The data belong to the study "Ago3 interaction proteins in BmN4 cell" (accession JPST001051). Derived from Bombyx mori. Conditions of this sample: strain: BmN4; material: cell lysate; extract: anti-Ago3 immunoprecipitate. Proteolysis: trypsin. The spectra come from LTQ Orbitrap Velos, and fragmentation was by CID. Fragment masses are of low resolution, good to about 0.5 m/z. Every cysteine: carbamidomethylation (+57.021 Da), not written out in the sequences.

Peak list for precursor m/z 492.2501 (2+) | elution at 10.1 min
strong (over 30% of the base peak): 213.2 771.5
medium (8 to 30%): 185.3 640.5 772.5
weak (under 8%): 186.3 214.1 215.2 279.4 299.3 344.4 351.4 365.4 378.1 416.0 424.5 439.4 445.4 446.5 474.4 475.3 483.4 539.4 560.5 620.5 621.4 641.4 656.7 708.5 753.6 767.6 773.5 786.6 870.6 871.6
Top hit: IVMTDYNK (confidence 0.99)
Modified residues: none | Calculated mass: 982.4794 Da | Precursor mass error: +6.4 ppm | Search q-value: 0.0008 | Organism: Bombyx mori | Observed mass: 982.486 Da | Residues whose order the peaks leave open: Y6-K8
Matched peaks: 424.5 y3 | 539.4 y4 | 640.5 y5 | 771.5 y6 | 870.6 y7 | 213.2 b2 | 560.5 b5 | 753.6 y6-H2O | 185.3 a2 | 641.4 y5 M+1 | 772.5 y6 M+1 | 871.6 y7 M+1